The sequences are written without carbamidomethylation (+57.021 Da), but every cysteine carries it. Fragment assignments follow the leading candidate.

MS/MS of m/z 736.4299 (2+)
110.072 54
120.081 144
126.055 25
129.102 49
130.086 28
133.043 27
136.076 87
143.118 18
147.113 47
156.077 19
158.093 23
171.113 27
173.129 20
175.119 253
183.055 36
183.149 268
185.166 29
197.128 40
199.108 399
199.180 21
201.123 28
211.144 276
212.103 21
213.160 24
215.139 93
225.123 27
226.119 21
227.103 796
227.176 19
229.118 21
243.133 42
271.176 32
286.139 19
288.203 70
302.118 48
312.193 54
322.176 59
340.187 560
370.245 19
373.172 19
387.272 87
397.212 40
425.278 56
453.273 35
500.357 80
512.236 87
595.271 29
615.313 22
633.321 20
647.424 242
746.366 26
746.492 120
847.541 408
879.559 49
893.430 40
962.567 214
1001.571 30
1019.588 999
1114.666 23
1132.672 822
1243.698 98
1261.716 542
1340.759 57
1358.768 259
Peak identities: 175.119 (y1) | 288.203 (y2) | 387.272 (y3) | 500.357 (y4) | 647.424 (y5) | 746.492 (y6) | 847.541 (y7) | 962.567 (y8) | 1019.588 (y9) | 1132.672 (y10) | 1261.716 (y11) | 1358.768 (y12) | 211.144 (b2) | 340.187 (b3) | 453.273 (b4) | 158.093 (y1-NH3) | 271.176 (y2-NH3) | 370.245 (y3-NH3) | 1001.571 (y9-H2O) | 1114.666 (y10-H2O) | 1243.698 (y11-H2O) | 1340.759 (y12-H2O) | 322.176 (b3-H2O) | 183.149 (a2) | 312.193 (a3) | 425.278 (a4) | 143.118 (internal LG-CO) | 171.113 (internal LG) | 173.129 (internal TV-CO) | 185.166 (internal IV-CO) | 199.108 (internal PE-CO) | 201.123 (internal TV) | 213.160 (internal IV) | 215.139 (internal EL-CO) | 225.123 (internal EL-H2O) | 227.103 (internal PE) | 243.133 (internal EL) | 286.139 (internal LGD) | 373.172 (internal GDTV) | 397.212 (internal PELG) | 512.236 (internal PELGD) | 120.081 (immonium F)
Candidates, best first:
1. LPELGDTVFIVLR	0.99
Modifications: none; Theoretical neutral mass: 1470.8446 Da; Mass error: +0.4 ppm; Share of listed intensity explained: 91%; Backbone bonds with an ion: 12 of 12; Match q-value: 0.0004; Order not fixed by the main ion series: none

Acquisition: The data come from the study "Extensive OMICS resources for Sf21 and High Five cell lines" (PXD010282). Species in the dataset: Spodoptera frugiperda and Trichoplusia ni. Experimental condition: strain: Sf21; material: cells; extract: tryptic peptides, high pH reversed-phase prefractionated; method: MaxQuant Andromeda peak list, HCD FTMS. Digestion: trypsin. Charge deconvolution was applied to those fragments whose charge was readable.